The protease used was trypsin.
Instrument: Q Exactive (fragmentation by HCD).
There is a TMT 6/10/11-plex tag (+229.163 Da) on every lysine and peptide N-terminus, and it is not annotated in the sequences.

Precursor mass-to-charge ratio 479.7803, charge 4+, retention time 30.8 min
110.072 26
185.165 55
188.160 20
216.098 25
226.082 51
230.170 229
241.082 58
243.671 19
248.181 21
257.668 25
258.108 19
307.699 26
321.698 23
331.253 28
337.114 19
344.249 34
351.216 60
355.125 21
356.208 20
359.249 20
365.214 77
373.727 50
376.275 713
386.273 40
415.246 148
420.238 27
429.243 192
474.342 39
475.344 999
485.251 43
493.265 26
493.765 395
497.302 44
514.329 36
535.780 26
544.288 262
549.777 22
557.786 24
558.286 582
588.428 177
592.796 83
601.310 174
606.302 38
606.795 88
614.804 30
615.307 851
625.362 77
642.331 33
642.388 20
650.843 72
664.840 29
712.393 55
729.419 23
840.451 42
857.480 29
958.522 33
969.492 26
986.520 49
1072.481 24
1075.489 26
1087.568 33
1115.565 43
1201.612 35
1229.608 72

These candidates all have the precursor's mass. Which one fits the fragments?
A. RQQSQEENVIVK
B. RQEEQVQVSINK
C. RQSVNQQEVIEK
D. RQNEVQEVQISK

A (RQQSQEENVIVK).

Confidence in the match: firm
Assigned peaks: 475.344: y2; 615.307: b8++; 376.275: y1; 558.286: b7++; 493.765: b6++; 230.170: intact tag; 429.243: b5++; 588.428: y3; 606.795: b8-NH3++; 365.214: b4++; 625.362: b3-NH3; 1229.608: b8; 712.393: b4-NH3; 986.520: b6; 497.302: b2-NH3; 485.251: b6-NH3++; 1115.565: b7; 840.451: b5-NH3; 386.273: b1; 606.302: b8-H2O++; 514.329: b2; 1201.612: a8; 344.249: y4++; 958.522: a6; 1087.568: a7; 857.480: b5; 664.840: b9++; 420.238: b5-H2O++; 969.492: b6-NH3; 257.668: b2++; 216.098: internal QS; 729.419: b4; 321.698: b3++; 549.777: b7-NH3++; 359.249: y1-NH3; 356.208: b4-H2O++; 642.388: b3; 258.108: internal QE